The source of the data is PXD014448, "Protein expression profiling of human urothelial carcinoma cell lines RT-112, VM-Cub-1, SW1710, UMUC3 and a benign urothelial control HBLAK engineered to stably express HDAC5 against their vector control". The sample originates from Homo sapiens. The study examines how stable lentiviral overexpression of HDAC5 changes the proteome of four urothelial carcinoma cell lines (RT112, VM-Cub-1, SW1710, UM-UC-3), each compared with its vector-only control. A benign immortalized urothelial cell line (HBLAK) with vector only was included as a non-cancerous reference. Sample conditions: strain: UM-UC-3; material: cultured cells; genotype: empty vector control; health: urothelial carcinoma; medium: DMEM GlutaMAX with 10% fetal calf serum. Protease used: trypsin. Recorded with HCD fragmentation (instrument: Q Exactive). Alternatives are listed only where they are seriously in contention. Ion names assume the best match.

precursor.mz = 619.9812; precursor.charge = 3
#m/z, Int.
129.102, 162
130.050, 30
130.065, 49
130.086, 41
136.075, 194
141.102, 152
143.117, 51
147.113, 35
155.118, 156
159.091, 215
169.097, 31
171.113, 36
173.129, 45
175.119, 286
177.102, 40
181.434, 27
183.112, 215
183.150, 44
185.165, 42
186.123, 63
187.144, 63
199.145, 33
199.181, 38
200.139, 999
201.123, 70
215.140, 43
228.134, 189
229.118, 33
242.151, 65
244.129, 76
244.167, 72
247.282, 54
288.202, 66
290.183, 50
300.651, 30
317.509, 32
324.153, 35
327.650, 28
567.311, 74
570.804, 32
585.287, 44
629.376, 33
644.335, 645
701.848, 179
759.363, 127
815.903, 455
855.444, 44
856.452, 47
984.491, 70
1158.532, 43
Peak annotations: 175.119 y1+ +R; 288.202 y2+ +L; 855.444 y6+; 984.491 y7+ +E; 570.804 y8++ +R; 644.335 y9++ +F; 701.848 y10++ +D; 759.363 y11++ +D; 815.903 y12++ +L; 228.134 b2+ +NI; 200.139 a2+; 201.123 internal-LD-CO; 229.118 internal-LD; 136.075 imm(Y); 159.091 imm(W); 856.452 y6+ 13C
Top candidate: NILDDFREAYFWLR
ID confidence: near certain
Not ruled out: n/a
Modifications: none | Calculated monoisotopic mass: 1856.9210 Da | Intensity explained: 64% | Bonds covered: 9 of 13 | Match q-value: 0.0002 | Protein's organism: Homo sapiens